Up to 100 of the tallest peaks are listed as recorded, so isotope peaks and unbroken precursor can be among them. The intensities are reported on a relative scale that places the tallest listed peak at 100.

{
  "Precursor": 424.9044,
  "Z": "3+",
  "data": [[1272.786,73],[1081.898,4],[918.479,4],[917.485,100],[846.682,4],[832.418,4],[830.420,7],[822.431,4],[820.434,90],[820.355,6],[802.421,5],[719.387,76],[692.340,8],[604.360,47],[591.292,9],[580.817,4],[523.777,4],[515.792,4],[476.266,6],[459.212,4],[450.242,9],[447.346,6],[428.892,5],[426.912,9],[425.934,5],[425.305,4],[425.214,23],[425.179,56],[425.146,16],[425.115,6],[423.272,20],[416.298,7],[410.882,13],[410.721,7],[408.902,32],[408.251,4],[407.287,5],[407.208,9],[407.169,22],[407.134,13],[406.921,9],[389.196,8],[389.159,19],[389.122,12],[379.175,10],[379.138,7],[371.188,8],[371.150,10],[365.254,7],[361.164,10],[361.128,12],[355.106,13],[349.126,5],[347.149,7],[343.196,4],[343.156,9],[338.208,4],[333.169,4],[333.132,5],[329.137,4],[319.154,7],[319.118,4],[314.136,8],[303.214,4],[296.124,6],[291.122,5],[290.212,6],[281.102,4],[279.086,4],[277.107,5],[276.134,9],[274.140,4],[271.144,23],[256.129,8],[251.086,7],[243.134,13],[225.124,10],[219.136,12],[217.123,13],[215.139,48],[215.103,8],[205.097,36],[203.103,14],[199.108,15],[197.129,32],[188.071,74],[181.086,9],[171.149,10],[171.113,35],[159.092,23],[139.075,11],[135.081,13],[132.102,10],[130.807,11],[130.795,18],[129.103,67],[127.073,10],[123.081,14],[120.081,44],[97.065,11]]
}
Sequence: ELLPTDGMIRK
ID confidence: 99%
Modifications: none; Molecular formula: C55H97N15O17S; Theoretical neutral mass: 1271.6908 Da; Error: +0.5 ppm; Matched intensity: 32%; Bonds covered: 7 of 10; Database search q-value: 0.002; From protein: ATP-binding cassette sub-family F member 2 (ABCF2, Q9UG63); Measured neutral mass: 1271.691 Da; Order taken from the database: E1-L2, G7-M8, R10-K11
What each peak is:
y8+	917.485
y7+	820.434
y6+	719.387
y1-H2O+	129.103
a2+	215.139
y5+	604.360
b2+	243.134
b2-H2O+	225.124
y8-H2O++	450.242
int. PTD	314.136
y7++	410.721
y3+	416.298
int. PTD-H2O	296.124
y7-H2O+	802.421
y2+	303.214
b3-H2O+	338.208
y9++	515.792

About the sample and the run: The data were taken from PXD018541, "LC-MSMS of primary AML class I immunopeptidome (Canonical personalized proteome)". The biological material was derived from Homo sapiens. The sample: material: leukemic blasts; clinical group: acute myeloid leukemia; extract: MHC class I peptides. Prep note: protease digestion skipped. These spectra were measured on Q Exactive HF.